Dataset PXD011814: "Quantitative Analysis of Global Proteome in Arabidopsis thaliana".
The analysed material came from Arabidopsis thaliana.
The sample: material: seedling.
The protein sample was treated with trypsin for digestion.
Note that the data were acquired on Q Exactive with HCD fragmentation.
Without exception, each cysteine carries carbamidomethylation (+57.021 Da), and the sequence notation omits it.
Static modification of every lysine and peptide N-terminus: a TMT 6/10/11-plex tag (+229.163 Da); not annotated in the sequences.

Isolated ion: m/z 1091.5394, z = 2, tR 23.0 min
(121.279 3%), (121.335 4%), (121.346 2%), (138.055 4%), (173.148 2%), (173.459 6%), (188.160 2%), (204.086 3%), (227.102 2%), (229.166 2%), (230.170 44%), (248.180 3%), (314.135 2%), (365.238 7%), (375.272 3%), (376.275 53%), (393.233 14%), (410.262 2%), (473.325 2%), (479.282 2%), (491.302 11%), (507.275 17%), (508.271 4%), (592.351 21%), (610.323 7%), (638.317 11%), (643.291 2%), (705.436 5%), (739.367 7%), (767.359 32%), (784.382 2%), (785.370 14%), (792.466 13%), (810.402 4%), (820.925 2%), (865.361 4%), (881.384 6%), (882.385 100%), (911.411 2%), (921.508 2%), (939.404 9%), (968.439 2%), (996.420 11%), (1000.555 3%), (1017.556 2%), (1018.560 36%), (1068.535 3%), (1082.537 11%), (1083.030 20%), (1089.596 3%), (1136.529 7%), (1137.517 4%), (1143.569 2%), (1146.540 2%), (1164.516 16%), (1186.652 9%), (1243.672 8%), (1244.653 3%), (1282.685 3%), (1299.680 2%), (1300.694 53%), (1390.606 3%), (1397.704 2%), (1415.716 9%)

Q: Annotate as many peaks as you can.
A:
y1 +K: 376.28
y2 +D: 491.30
y3 +T: 592.35
y4 +I: 705.44
y5 +S: 792.47
y6 +E: 921.51
y7 +P: 1018.56
y8 +A: 1089.60
y9 +P: 1186.65
y10 +G: 1243.67
y11 +G: 1300.69
y12 +N(+0.98): 1415.72
b1 +Y: 393.23
b2 +N: 507.28
b3 +M: 638.32
b4 +E: 767.36
b5 +N(+0.98): 882.39
b6 +G: 939.40
b7 +G: 996.42
b9 +PA: 1164.52
b11 +PE: 1390.61
y7-H2O: 1000.56
y11-H2O: 1282.69
y12-H2O: 1397.70
b5-NH3: 865.36
a1: 365.24
a2: 479.28
a3: 610.32
a4: 739.37
a6: 911.41
a7: 968.44
a9: 1136.53
precursor-H2O++: 1082.54
precursor-NH3++: 1083.03
int(PE): 227.10
int(PES): 314.14
int(PESITD): 643.29
whole tag: 230.17

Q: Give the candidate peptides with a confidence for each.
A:
* YNMEN(+0.98)GGPAPESITDK, probability 99%

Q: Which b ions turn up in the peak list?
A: b1, b2, b3, b4, b5, b6, b7, b9 and b11.

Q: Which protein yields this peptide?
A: Probable phosphoglucomutase, cytoplasmic 1 (At1g23190, O49299), residues 137 to 152; the same sequence is also encoded elsewhere (other genes: 7).